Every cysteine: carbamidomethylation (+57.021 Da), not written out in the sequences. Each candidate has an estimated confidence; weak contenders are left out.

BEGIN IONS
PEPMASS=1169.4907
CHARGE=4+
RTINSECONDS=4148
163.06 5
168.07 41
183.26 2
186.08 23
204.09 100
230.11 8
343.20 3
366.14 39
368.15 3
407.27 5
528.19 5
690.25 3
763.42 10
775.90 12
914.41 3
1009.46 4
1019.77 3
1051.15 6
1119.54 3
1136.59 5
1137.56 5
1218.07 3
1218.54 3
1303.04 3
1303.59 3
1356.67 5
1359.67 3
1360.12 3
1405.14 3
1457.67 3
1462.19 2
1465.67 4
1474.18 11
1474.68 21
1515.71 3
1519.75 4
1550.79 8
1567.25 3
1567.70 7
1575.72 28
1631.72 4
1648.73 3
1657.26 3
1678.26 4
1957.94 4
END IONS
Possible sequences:
1. TQLGN[Glycan:HexNAc3Hex6Fuc1]CSGIGDSTHYGYSTGQPCVFIK, 90%
Modified residues: an N-glycan of composition HexNAc3Hex6Fuc1 on N5; Molecular formula: C192H300N38O92S2; Share of listed intensity explained: 74%; Bond coverage: 8 of 26; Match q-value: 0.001; Protein: Sodium/potassium-transporting ATPase subunit beta-2 (ATP1B2, P14415); Location: 155-181; Taxon: Homo sapiens; Observed mass: 4673.934 Da
Annotated peaks:
  407.27 y3
  763.42 y6
  1136.59 y10
  1356.67 y12
  1519.75 y13
  230.11 b2
  343.20 b3
  1648.73 b16
  1119.54 y10-17
  914.41 b9-17
  168.07 oxonium HexNAc-2H2O
  186.08 oxonium HexNAc-H2O
  204.09 oxonium HexNAc
  366.14 oxonium HexHexNAc
  528.19 oxonium Hex2HexNAc
  1474.18 Y0^2
  1575.72 Y1^2
  1474.68 Y0^2 13C

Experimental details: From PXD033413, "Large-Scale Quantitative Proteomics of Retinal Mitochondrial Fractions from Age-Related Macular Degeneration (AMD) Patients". The sample originates from Homo sapiens. Recorded for this sample: material: retinal pigment epithelium, organelle-enriched fraction; clinical group: early AMD (Minnesota Grading System stage 2). The digesting enzyme was trypsin. Run on Orbitrap Fusion Lumos.